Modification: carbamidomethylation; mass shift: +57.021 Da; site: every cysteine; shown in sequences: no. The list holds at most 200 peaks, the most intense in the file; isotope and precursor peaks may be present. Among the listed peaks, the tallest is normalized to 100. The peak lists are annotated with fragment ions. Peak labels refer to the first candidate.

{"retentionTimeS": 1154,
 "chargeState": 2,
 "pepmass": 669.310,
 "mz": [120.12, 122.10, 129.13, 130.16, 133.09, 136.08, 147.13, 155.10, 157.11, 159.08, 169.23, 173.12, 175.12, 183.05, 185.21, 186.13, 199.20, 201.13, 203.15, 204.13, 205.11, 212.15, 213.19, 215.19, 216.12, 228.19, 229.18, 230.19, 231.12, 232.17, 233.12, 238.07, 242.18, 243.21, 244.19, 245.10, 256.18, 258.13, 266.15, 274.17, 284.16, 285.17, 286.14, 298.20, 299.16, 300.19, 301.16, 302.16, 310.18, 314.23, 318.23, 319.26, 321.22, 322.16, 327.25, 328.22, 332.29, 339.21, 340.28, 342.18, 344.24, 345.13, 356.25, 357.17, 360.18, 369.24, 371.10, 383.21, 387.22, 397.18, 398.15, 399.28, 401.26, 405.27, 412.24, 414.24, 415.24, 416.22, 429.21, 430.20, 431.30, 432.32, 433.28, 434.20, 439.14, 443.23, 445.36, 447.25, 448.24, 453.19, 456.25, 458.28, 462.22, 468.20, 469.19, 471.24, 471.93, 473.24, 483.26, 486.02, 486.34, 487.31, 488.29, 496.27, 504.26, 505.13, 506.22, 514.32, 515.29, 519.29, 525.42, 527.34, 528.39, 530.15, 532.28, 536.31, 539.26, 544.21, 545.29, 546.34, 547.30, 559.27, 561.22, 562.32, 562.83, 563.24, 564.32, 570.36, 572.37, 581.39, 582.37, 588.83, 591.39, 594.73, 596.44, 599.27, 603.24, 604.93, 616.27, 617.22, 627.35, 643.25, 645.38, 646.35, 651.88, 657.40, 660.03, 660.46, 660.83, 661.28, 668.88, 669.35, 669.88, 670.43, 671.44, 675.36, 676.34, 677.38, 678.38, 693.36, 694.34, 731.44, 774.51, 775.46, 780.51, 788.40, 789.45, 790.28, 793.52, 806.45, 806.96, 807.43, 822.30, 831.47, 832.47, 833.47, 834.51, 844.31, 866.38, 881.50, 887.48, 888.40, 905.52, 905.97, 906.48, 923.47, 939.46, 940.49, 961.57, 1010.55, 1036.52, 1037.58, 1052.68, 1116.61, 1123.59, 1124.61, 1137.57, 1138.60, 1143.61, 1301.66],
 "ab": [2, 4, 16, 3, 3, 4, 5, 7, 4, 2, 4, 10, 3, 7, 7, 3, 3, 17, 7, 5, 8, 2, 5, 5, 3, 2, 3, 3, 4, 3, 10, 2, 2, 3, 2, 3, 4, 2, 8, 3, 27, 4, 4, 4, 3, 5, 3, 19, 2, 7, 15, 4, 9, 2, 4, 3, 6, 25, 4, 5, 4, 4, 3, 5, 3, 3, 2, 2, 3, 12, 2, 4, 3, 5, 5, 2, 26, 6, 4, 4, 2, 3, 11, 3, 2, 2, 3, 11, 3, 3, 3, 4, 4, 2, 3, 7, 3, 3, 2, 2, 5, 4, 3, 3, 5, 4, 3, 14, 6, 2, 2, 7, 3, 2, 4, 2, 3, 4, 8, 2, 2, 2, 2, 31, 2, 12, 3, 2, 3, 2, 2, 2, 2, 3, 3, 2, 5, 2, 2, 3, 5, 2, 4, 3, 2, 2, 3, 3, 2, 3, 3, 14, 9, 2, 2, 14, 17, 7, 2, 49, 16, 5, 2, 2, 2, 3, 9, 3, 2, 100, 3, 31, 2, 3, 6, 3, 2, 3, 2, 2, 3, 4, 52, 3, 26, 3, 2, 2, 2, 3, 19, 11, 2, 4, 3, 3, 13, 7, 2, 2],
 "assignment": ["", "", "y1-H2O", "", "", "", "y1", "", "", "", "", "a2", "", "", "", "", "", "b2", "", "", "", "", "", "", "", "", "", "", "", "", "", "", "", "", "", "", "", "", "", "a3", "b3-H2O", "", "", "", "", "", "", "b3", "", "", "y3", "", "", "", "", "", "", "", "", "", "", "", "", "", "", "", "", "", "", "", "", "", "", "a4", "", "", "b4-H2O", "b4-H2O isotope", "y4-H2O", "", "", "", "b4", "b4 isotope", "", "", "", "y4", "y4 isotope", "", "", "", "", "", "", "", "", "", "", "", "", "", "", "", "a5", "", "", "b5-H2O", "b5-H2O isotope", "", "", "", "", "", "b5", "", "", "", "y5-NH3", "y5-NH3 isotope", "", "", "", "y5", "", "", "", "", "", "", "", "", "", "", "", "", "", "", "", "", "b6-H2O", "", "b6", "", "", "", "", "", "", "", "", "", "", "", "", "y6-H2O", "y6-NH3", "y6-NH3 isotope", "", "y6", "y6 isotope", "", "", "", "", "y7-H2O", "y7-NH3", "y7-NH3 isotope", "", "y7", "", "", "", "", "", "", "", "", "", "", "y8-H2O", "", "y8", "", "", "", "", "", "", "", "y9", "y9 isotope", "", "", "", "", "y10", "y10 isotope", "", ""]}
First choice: EATMVLMDENGK (confident)
Modifications: none; Theoretical neutral mass: 1336.6003 Da; Intensity explained: 48%; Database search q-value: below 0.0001; Protein: Exosome complex component Rrp41 (rrp41, A9A5C9); Organism: Nitrosopumilus maritimus

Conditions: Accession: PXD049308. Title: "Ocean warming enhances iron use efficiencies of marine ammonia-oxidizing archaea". Organism: Nitrosopumilus maritimus SCM1. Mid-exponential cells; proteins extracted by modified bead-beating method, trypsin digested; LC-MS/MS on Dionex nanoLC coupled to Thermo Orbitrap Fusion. The sample: strain: SCM1; material: whole cells; medium: trace metal clean medium with 1 mM ammonia. Cleaved with trypsin. The peptides were measured on Orbitrap Fusion. Fragment m/z values are accurate only to about 0.5.